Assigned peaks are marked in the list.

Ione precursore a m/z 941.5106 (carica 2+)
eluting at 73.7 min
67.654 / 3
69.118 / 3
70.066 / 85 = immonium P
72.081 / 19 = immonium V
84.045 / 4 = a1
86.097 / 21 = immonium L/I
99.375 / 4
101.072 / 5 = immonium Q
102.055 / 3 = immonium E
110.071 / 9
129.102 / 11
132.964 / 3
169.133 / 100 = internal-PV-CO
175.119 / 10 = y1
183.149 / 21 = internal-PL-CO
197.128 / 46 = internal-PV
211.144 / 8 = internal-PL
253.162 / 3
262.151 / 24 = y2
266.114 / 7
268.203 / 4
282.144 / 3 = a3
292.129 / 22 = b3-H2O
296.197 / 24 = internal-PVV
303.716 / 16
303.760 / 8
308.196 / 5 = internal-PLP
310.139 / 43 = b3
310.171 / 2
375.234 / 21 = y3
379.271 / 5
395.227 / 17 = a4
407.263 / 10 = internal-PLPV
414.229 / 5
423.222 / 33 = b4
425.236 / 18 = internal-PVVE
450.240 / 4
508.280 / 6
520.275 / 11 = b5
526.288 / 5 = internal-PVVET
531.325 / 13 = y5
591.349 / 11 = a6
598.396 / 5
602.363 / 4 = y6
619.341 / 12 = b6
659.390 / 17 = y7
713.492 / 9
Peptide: (pyro)-QTPLPVVETFQGAGVISR (0.99)
PTMs: cyclisation to pyroglutamate on the N-terminus; Elemental formula: C85H136N22O26; Theoretical neutral mass: 1880.9996 Da; Bond coverage: 10 of 17; Observed mass: 1881.007 Da; Residues the ladder does not order: Q1-P3, V7-Q11, G14-V15

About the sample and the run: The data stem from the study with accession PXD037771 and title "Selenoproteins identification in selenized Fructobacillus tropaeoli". In terms of species, the sample is from Fructobacillus tropaeoli. Sample details: strain: CRL 2034; material: cell-free extract; medium: MRSf; time: 24 h growth; extract: size-exclusion chromatography selenium peak fraction, trypsin digest. Digested with trypsin. Spectra were recorded on Q Exactive HF using HCD fragmentation.